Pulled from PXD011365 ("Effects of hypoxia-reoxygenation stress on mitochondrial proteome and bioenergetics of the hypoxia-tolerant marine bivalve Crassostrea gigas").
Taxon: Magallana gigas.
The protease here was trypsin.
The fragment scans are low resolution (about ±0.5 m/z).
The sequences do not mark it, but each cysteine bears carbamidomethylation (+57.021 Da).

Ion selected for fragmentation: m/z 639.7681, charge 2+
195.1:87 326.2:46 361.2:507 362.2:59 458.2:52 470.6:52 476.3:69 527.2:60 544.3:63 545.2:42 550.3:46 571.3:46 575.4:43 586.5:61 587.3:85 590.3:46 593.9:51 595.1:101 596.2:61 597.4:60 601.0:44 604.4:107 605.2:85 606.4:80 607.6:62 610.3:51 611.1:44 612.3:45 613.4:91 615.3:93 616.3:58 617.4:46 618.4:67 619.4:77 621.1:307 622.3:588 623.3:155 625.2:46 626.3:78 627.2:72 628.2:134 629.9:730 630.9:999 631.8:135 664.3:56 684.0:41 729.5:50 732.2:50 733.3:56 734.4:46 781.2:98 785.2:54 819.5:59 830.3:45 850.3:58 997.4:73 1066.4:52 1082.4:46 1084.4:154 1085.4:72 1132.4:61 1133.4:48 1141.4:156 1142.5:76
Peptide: HGSFWNCQDK (almost certain)
Modifications: only the fixed ones
Calculated mass: 1277.5248 Da
Error: -2.4 ppm
Matched intensity: 31%
Bond coverage: 7 of 9
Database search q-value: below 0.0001
Measured neutral mass: 1277.522 Da
Annotation: b2+ 195.1, y4+ 550.3, y9++ 571.3, a5+ 587.3, b5+ 615.3, precursor-H2O++ 630.9, y5+ 664.3, b6+ 729.5, y6+ 850.3, y7+ 997.4, y8-H2O+ 1066.4, y8+ 1084.4, y8+ M+1 1085.4, b9+ 1132.4, b9+ M+1 1133.4, y9+ 1141.4, y9+ M+1 1142.5